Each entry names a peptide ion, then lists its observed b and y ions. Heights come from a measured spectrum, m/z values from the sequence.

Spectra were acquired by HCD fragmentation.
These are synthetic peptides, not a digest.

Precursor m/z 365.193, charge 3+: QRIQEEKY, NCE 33
[143.0871, 5%] b2^2
[182.0812, 38%] y1
[285.1670, 100%] b2
[310.1761, 45%] y2
[398.2510, 65%] b3
[439.2187, 10%] y3
[456.7485, 10%] b7^2
[526.3096, 8%] b4
[568.2613, 8%] y4
[655.3522, 5%] b5
[784.3948, 18%] b6

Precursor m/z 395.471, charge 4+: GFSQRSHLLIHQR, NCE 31
[175.1190, 31%] y1
[205.0972, 13%] b2
[220.6219, 31%] y3^2
[277.1639, 16%] y4^2
[303.1775, 33%] y2
[306.1874, 1%] y7^3
[333.7059, 10%] y5^2
[390.2480, 10%] y6^2
[400.6935, 7%] b7^2
[429.9179, 10%] y10^3
[440.2365, 93%] y3
[457.2356, 9%] b8^2
[458.7774, 3%] y7^2
[458.9286, 84%] y11^3
[502.2934, 3%] y8^2
[507.9514, 3%] y12^3
[513.7776, 3%] b9^2
[553.3205, 100%] y4
[580.3440, 3%] y9^2
[644.3733, 3%] y10^2
[666.4045, 79%] y5
[687.8893, 1%] y11^2
[779.4886, 17%] y6
[800.3798, 3%] b7

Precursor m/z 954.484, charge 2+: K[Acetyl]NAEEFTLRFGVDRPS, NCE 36
[203.1026, 39%] y2
[285.1557, 68%] b2
[356.1928, 44%] b3
[359.2037, 100%] y3
[474.2307, 10%] y4
[485.2354, 10%] b4
[574.3146, 6%] y10^2
[630.3206, 28%] y6
[647.8488, 12%] y11^2
[712.3701, 37%] y12^2
[777.3890, 34%] y7
[812.4099, 7%] y14^2
[853.4365, 76%] b14^2
[901.9628, 12%] b15^2
[1131.5793, 7%] b9
[1549.7645, 77%] b13

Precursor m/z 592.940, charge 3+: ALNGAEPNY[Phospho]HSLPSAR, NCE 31
[175.1190, 4%] y1
[185.1284, 17%] b2
[215.6241, 1%] y4^2
[299.1714, 3%] b3
[333.1881, 2%] y3
[356.1928, 2%] b4
[384.2116, 1%] y7^2
[430.2408, 36%] y4
[505.7264, 2%] y8^2
[543.3250, 6%] y5
[562.7479, 4%] y9^2
[611.2742, 100%] y10^2
[630.3569, 12%] y6
[675.7955, 8%] y11^2
[711.3141, 8%] y12^2
[739.8248, 25%] y13^2
[767.4158, 8%] y7
[796.8463, 20%] y14^2
[1010.4455, 2%] y8
[1124.4884, 2%] y9
[1221.5413, 14%] y10

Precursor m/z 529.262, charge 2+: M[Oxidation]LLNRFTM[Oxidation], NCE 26
[166.0532, 35%] y1
[261.1267, 49%] b2
[267.1009, 20%] y2
[374.2108, 29%] b3
[414.1693, 6%] y3
[446.7391, 6%] b7^2
[488.2537, 10%] b4
[570.2704, 7%] y4
[684.3134, 72%] y5
[791.4233, 14%] b6
[797.3975, 100%] y6
[892.4709, 22%] b7
[910.4815, 13%] y7

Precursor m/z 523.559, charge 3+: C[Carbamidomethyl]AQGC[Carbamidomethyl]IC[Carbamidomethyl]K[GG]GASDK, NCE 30
[147.1128, 23%] y1
[175.0895, 18%] y3^2
[232.0750, 46%] b2
[262.1397, 11%] y2
[349.1718, 29%] y3
[360.1336, 23%] b3
[360.1878, 12%] y6^2
[417.1551, 11%] b4
[420.2089, 13%] y4
[440.2031, 30%] y7^2
[477.2303, 100%] y5
[496.7451, 15%] y8^2
[576.7604, 14%] y9^2
[577.1857, 24%] b5
[605.2712, 43%] y10^2
[669.3005, 17%] y11^2
[690.2698, 10%] b6
[704.8190, 19%] y12^2
[719.3682, 65%] y6
[850.3004, 5%] b7
[879.3989, 76%] y7
[992.4830, 22%] y8
[1152.5135, 4%] y9
[1209.5350, 6%] y10

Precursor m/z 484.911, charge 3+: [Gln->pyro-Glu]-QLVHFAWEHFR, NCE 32
[175.1190, 23%] y1
[225.1234, 4%] b2
[230.1268, 56%] y3^2
[231.1290, 1%] b4^2
[294.6481, 6%] y4^2
[322.1874, 59%] y2
[324.1918, 2%] b3
[387.6877, 22%] y5^2
[423.2063, 29%] y6^2
[459.2463, 100%] y3
[461.2507, 50%] b4
[496.7405, 42%] y7^2
[497.7427, 4%] b8^2
[565.2700, 50%] y8^2
[566.2722, 9%] b9^2
[588.2889, 60%] y4
[608.3191, 39%] b5
[614.8041, 3%] y9^2
[679.3562, 57%] b6
[774.3682, 27%] y5
[845.4053, 26%] y6
[865.4355, 13%] b7
[992.4737, 13%] y7
[994.4781, 10%] b8

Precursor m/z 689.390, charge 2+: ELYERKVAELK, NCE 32
[147.1128, 65%] y1
[243.1339, 25%] b2
[260.1969, 100%] y2
[389.2395, 13%] y3
[406.1973, 4%] b3
[422.2742, 5%] y7^2
[459.7558, 3%] b7^2
[460.2766, 23%] y4
[495.2744, 8%] b8^2
[559.3450, 4%] y5
[559.7957, 11%] b9^2
[568.3271, 15%] y9^2
[616.3377, 23%] b10^2
[624.8691, 21%] y10^2
[687.4399, 5%] y6
[691.3409, 10%] b5
[819.4359, 16%] b6
[843.5411, 8%] y7
[918.5043, 19%] b7
[989.5414, 46%] b8
[1118.5841, 92%] b9
[1135.6470, 16%] y9
[1231.6681, 29%] b10

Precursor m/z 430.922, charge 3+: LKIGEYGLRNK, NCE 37
[147.1128, 12%] y1
[242.1863, 18%] b2
[261.1557, 8%] y2
[294.1848, 3%] y5^2
[355.2704, 6%] b3
[375.7165, 19%] y6^2
[417.2568, 10%] y3
[440.2378, 4%] y7^2
[468.7485, 17%] y8^2
[525.2905, 7%] y9^2
[530.3409, 11%] y4
[587.3624, 75%] y5
[589.3380, 6%] y10^2
[750.4257, 69%] y6
[761.4192, 3%] b7
[879.4683, 13%] y7
[936.4897, 100%] y8
[1049.5739, 13%] y9

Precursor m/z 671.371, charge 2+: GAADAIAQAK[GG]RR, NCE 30
[129.0659, 4%] b2
[175.1190, 10%] y1
[200.1030, 2%] b3
[315.1299, 8%] b4
[386.1670, 14%] b5
[422.2490, 2%] y6^2
[478.7910, 3%] y7^2
[499.2511, 7%] b6
[514.3096, 100%] y8^2
[570.2882, 3%] b7
[571.8231, 7%] y9^2
[607.3416, 2%] y10^2
[843.4908, 5%] y6
[1167.6229, 7%] b11

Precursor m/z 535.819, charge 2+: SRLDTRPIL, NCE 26
[132.1019, 3%] y1
[244.1404, 4%] b2
[342.2387, 8%] y3
[365.2037, 15%] b6^2
[470.2722, 17%] b8^2
[472.2514, 98%] b4
[599.3875, 100%] y5
[714.4145, 5%] y6
[729.4002, 4%] b6
[827.4985, 14%] y7

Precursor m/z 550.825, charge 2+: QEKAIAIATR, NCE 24
[175.1190, 17%] y1
[258.1085, 25%] b2
[276.1666, 10%] y2
[347.2037, 35%] y3
[386.2034, 3%] b3
[422.2742, 47%] y8^2
[457.2405, 9%] b4
[460.2878, 26%] y4
[486.7955, 13%] y9^2
[531.3250, 100%] y5
[570.3246, 12%] b5
[641.3617, 3%] b6
[644.4090, 65%] y6
[715.4461, 87%] y7
[843.5411, 56%] y8

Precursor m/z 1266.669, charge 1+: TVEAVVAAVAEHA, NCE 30
[227.1139, 76%] y2
[401.2031, 83%] b4
[427.1936, 76%] y4
[500.2715, 57%] b5
[526.2620, 84%] y5
[597.2991, 45%] y6
[599.3399, 32%] b6
[668.3362, 33%] y7
[670.3770, 64%] b7
[741.4141, 100%] b8
[840.4825, 42%] b9
[1177.6212, 46%] b12

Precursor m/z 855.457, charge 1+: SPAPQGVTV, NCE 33
[185.0921, 14%] b2
[219.1339, 8%] y2
[256.1292, 18%] b3
[353.1819, 6%] b4
[481.2405, 12%] b5
[503.2824, 3%] y5
[538.2620, 14%] b6
[600.3351, 100%] y6
[637.3304, 27%] b7
[671.3723, 9%] y7
[738.3781, 6%] b8
[768.4250, 4%] y8